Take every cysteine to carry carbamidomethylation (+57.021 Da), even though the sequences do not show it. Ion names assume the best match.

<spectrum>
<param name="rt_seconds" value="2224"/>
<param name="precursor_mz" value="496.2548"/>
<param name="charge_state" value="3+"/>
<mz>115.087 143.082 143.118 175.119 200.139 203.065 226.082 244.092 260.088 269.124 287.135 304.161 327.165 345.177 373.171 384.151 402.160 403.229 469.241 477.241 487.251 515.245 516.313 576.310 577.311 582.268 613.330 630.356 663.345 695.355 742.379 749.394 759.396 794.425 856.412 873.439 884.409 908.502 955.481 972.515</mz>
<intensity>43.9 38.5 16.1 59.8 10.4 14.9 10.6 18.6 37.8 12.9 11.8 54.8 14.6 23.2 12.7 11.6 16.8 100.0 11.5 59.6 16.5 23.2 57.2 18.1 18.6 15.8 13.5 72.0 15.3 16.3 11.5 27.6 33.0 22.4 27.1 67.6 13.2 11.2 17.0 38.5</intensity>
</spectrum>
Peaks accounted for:
175.119	y1
304.161	y2
403.229	y3
516.313	y4
630.356	y5
759.396	y6
873.439	y7
972.515	y8
143.082	b2
402.160	b5
515.245	b6
287.135	y2-NH3
613.330	y5-NH3
742.379	y6-NH3
856.412	y7-NH3
955.481	y8-NH3
384.151	b5-H2O
115.087	a2
487.251	a6
203.065	int SD
226.082	int NE-H2O
244.092	int NE
260.088	int SDG
373.171	int SDGI
Interpretation: AASDGIVNENLVER (0.99)
Calculated mass: 1485.7423 Da; Precursor error: +0.2 ppm

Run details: The sample material stems from Homo sapiens. Fragmented using HCD.